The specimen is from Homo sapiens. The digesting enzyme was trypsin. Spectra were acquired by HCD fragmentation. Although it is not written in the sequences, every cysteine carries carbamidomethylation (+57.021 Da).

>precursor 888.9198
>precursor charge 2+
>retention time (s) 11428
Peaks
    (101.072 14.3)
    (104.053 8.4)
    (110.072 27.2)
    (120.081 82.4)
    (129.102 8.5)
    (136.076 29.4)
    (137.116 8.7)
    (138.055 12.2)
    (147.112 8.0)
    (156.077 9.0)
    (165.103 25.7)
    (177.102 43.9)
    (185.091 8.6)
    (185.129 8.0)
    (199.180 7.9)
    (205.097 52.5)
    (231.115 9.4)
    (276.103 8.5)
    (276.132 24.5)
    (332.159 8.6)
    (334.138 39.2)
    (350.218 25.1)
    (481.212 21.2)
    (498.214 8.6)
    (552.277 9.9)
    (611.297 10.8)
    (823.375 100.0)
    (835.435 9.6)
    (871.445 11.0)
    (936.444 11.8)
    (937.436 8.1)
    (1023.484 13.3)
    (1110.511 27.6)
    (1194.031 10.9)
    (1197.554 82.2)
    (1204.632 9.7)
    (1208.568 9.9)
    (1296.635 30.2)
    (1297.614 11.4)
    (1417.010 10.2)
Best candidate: GFQ(deam)FVSSSLPDICYR
Confidence: 99%
Modified residues: deamidation on Q3; Chemical formula: C80H117N19O25S; Share of listed intensity explained: 65%; Protein match: CCHC-type zinc finger nucleic acid binding protein (CNBP, P62633); Residues: 42-56; Taxon: Homo sapiens; Stretches of unproven order: G1-F2, P10-D11, C13-R15
Fragment assignments:
| m/z | ion |
|---|---|
| 498.214 | y(3) |
| 611.297 | y(4) |
| 823.375 | y(6) |
| 936.444 | y(7) |
| 1023.484 | y(8) |
| 1110.511 | y(9) |
| 1197.554 | y(10) |
| 1296.635 | y(11) |
| 205.097 | b(2) |
| 334.138 | b(3) |
| 481.212 | b(4) |
| 937.436 | b(9)-NH3 |
| 177.102 | a(2) |
| 120.081 | immonium F |
| 136.076 | immonium Y |